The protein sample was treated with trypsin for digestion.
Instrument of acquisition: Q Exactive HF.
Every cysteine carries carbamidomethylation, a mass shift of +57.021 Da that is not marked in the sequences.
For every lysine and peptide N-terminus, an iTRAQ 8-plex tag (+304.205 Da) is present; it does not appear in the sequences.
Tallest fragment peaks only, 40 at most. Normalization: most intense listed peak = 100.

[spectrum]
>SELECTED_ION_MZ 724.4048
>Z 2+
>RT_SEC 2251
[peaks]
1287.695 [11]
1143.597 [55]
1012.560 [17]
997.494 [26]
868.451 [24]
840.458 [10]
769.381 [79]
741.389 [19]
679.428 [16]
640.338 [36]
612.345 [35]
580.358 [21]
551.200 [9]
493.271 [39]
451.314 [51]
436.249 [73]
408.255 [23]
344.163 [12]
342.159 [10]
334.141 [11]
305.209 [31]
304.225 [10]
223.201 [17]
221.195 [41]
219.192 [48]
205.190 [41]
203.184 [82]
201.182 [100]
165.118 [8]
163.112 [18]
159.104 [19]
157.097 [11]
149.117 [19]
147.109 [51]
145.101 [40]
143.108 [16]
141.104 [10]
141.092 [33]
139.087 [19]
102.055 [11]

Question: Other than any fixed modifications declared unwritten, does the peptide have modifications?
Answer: No, nothing to report.

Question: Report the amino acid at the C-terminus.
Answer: K (lysine).

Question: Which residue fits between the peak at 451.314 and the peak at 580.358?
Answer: Gap 129.044: glutamate (E), residue mass 129.043.

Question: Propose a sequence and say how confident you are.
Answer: MGFEVEK - confident

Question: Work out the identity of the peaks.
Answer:
y1 451.314
y2 580.358
y3 679.428
y6 1012.560
b1 436.249
b2 493.271
b3 640.338
b4 769.381
b5 868.451
b6 997.494
a1 408.255
a3 612.345
a4 741.389
a5 840.458
internal-GFE 334.141
E immonium 102.055
tag ion 305.209

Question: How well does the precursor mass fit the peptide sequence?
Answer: Compared with the calculated m/z (724.4074), the error amounts to -3.6 ppm.

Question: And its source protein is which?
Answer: Ataxin-10 (ATXN10, A0A452ELY9), residues 467 to 473; the same sequence is also encoded elsewhere (other genes: 4).